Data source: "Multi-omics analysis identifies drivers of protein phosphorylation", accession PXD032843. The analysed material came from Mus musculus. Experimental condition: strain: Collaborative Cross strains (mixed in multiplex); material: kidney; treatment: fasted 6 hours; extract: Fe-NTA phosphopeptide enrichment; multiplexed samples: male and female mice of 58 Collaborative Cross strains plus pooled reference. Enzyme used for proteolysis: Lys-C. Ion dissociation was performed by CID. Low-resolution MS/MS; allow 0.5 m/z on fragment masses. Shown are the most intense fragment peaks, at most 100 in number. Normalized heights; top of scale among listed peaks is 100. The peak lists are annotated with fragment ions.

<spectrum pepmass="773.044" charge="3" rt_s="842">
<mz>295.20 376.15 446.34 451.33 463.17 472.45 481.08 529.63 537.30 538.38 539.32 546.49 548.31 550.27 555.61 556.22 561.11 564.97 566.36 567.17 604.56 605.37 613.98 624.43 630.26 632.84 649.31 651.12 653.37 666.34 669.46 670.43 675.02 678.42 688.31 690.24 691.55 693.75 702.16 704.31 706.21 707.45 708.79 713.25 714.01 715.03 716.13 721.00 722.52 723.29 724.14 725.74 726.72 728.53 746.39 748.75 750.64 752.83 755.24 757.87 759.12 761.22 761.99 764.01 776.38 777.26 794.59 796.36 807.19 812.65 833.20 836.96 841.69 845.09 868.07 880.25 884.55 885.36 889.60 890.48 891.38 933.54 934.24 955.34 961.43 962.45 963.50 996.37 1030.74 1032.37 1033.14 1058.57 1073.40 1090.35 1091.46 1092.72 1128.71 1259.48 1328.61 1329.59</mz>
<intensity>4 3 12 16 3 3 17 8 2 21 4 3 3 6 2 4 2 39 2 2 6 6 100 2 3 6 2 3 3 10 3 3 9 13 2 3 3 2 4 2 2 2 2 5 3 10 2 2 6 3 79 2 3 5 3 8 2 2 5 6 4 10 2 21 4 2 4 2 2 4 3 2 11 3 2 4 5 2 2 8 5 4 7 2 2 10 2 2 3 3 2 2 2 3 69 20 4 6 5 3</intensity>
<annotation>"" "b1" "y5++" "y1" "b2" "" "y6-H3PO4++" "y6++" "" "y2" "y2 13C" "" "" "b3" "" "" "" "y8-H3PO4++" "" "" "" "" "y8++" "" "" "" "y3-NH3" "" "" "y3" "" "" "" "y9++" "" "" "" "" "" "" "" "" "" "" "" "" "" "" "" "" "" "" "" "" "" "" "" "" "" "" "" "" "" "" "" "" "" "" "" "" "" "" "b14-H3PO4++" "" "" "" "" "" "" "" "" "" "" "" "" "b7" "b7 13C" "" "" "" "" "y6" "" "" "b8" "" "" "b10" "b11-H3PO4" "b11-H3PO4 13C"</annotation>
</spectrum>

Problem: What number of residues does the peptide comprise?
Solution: Peptide length = 16 residues.

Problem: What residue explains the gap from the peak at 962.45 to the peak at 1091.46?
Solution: For a gap of 129.01, the match is glutamate (E), with residue mass 129.04.

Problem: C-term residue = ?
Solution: K, that is, lysine.

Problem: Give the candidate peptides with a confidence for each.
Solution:
1. (+304.21)-ASSPEGEEPAS(+79.97)PQQSK(+304.21): near certain, 99%